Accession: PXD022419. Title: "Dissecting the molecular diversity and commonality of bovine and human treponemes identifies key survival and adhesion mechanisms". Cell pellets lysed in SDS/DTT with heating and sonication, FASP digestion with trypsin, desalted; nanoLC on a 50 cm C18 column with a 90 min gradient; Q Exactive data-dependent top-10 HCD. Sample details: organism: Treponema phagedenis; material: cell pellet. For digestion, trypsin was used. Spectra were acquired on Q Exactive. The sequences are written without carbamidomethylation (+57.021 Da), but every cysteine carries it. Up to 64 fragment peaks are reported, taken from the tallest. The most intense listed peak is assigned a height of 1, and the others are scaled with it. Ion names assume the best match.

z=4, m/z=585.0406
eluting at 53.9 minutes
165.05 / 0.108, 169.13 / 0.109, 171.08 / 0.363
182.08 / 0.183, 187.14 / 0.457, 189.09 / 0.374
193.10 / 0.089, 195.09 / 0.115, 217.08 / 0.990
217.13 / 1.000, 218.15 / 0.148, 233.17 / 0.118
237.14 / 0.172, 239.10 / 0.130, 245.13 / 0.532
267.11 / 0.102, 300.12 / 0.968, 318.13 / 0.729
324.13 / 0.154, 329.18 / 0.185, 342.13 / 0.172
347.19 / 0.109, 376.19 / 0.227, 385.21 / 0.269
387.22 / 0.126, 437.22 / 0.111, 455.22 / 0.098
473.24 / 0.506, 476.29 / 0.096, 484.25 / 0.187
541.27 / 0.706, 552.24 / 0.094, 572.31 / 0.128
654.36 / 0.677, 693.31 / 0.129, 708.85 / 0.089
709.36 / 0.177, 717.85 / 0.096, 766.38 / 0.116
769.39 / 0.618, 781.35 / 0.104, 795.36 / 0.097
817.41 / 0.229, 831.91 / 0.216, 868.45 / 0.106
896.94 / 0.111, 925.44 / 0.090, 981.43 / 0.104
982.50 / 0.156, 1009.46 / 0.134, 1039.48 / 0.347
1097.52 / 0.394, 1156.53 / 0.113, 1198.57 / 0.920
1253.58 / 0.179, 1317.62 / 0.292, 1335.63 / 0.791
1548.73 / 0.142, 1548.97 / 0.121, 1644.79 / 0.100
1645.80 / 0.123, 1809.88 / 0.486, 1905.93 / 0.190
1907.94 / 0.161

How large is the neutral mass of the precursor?
Take the m/z, subtract 1.00728, multiply what remains by 4, and you get 2336.133 Da.

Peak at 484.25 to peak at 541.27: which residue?
Measured gap 57.02 versus residue mass 57.02: a match to glycine (G).

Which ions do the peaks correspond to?
218.15  y2 +AK
347.19  y3 +E
484.25  y4 +H
541.27  y5 +G
654.36  y6 +I
769.39  y7 +D
868.45  y8 +V
982.50  y9 +N
1097.52  y10 +D
1198.57  y11 +T
1335.63  y12 +H
717.85  y13^2+ +V
831.91  y15^2+ +ID
1809.88  y16 +F
217.08  b2 +TD
318.13  b3 +T
329.18  y3-H2O
376.19  y7-H2O^2+
1317.62  y12-H2O
708.85  y13-H2O^2+
1644.79  y15-H2O
1645.80  y15-NH3
300.12  b3-H2O
189.09  a2
195.09  int(GH)
217.13  int(PF-CO)
237.14  int(VH)
245.13  int(PF)
267.11  int(HE)
324.13  int(GHE)
385.21  int(VDIG)
437.22  int(IGHE)
473.24  int(PFID)
572.31  int(PFIDV)

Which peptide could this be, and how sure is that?
1. TDTIPFIDVHTDNVDIGHEAK | 0.99